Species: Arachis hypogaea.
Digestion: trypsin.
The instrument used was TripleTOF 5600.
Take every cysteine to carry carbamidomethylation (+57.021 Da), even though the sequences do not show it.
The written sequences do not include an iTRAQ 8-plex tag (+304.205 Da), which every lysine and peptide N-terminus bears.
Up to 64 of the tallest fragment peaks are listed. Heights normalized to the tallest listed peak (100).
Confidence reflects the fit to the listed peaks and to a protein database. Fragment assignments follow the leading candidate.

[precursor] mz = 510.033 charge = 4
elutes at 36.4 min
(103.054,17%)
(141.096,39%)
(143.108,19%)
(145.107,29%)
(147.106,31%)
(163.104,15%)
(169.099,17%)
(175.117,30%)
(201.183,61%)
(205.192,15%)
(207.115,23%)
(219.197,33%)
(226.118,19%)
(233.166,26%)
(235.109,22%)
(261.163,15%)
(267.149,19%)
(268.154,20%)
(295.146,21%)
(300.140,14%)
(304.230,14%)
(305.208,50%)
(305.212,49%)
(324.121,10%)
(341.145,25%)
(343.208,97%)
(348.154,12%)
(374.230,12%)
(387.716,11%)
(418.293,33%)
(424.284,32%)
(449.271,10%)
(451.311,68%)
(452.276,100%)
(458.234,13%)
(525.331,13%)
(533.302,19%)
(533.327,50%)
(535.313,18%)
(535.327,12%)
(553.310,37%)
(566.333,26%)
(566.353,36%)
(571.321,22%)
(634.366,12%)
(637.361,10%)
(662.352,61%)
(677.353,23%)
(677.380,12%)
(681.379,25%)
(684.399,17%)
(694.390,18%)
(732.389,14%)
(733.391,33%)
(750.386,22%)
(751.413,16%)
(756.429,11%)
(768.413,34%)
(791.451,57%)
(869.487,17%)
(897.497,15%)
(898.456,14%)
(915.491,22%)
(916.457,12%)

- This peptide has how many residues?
  It has 12 residues.

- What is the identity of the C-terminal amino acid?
  Lysine (K).

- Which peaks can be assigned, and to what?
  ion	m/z
whole tag	305.208
internal PQD	341.145
y4-NH3++	387.716
a1	424.284
y1	451.311
b1	452.276
a2	525.331
b2-H2O	535.313
b2	553.310
y2	566.353
y3-NH3	677.380
b3	681.379
y3	694.390
b4-H2O	750.386
b4-NH3	751.413
b4	768.413
y4	791.451
b5-H2O	897.497
b5-NH3	898.456
b5	915.491

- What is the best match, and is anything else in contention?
  1) FTQSFFLAPQDK	99%